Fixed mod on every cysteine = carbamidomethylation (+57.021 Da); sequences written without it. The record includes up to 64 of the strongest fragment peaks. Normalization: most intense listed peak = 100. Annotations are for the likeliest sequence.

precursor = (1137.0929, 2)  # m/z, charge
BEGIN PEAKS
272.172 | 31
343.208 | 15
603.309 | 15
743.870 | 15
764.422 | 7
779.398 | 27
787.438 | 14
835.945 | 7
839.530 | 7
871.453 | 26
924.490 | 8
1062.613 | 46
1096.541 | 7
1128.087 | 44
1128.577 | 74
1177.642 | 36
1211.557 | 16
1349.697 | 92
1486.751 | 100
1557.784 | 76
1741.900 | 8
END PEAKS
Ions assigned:
272.172 y2
343.208 y3
603.309 b6
743.870 y14++
764.422 y7
779.398 y15++
787.438 b8
835.945 y16++
871.453 y17++
924.490 b9
1062.613 y10
1096.541 b11
1128.087 prec-H2O++
1128.577 prec-NH3++
1177.642 y11
1211.557 b12
1349.697 y13
1486.751 y14
1557.784 y15
1741.900 y17
Putative IDs:
#1 GVEFVALAHGDDKAVANVHAPR: highly likely
Modified residues: none; Calculated mass: 2272.1713 Da; Share of listed intensity explained: 99%; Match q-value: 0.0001; Precursor neutral mass: 2272.171 Da; Residues the ladder does not order: G1-V5, G10-D11, K13-V15, A16-H19, P21-R22

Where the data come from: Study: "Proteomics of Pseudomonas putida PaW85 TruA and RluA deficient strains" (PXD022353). Species: Pseudomonas putida KT2440. Recorded for this sample: strain: PaW85 (KT2440 isogenic); material: whole cells; genotype: truA deletion; medium: M9 glucose + casamino acids; time: mid-log phase. The peptides come from proteins digested with trypsin. The peptides were measured on LTQ Orbitrap XL.